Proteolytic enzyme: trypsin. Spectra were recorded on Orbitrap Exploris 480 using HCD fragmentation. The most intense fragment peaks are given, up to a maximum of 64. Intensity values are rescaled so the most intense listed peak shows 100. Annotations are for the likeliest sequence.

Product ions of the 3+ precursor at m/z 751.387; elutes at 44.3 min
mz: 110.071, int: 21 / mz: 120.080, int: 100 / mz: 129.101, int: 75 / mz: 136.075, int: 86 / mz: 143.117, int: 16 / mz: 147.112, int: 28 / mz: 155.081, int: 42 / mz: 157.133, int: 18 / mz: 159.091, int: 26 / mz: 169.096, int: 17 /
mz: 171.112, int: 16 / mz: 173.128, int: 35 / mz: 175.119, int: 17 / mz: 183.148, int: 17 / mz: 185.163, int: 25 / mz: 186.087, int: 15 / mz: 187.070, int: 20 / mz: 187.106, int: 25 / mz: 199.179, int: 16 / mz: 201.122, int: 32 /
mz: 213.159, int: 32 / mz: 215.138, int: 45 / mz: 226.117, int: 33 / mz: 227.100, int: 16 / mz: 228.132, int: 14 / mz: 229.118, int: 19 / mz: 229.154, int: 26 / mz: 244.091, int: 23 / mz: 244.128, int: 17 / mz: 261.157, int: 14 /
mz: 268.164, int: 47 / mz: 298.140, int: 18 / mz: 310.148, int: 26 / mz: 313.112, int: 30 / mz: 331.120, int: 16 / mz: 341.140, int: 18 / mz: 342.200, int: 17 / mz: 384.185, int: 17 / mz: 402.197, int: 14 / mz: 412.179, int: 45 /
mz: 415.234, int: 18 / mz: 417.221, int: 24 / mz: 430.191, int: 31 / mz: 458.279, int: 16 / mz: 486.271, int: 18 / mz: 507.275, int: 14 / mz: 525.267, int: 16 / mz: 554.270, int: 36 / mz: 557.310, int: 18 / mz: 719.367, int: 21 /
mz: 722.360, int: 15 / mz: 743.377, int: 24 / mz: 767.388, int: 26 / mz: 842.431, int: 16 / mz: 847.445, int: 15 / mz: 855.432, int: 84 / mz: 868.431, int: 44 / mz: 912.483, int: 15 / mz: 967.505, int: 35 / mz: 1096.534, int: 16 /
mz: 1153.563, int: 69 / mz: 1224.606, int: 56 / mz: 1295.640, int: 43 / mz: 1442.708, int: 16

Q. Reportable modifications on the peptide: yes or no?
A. No modifications to list.

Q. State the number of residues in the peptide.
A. Residues: 24.

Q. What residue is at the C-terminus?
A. The residue is arginine (R).

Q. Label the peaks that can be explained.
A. y1 +R = 175.119, y4 +GAN = 417.221, y5 +H = 554.270, y8 +GGV = 767.388, y9 +T = 868.431, y10 +V = 967.505, y11 +E = 1096.534, y12 +G = 1153.563, y13 +A = 1224.606, y14 +A = 1295.640, y15 +F = 1442.708, y18 2+ +PGL = 855.432, b2 +AD = 187.070, b3 +G = 244.091, b4 +S = 331.120, b5 +V = 430.191, b4-H2O = 313.112, b5-H2O = 412.179, b6-H2O = 525.267, a5 = 402.197, internal-GL-CO = 143.117, internal-PG = 155.081, internal-SV-H2O = 169.096, internal-GL = 171.112, internal-VT-CO = 173.128, internal-VI-CO = 185.163, internal-AN = 186.087, internal-SV = 187.106, internal-VT = 201.122, internal-VI = 213.159, internal-GSV-H2O = 226.117, internal-EV = 229.118, internal-GSV = 244.128, internal-LF = 261.157, internal-IPG = 268.164, internal-PGLF = 415.234, internal-PGLFA = 486.271, imm H = 110.071, imm F = 120.080

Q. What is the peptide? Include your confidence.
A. ADGSVIPGLFAAGEVTGGVHGANR - 0.99

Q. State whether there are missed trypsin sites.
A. None were missed.

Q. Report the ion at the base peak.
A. The ion at m/z 120.080 is imm F, corresponding to the immonium ion of phenylalanine.

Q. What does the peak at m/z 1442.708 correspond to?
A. mz=1442.708; ion=y15; description=the last 15 residues (FAAGEVTGGVHGANR), charge 1+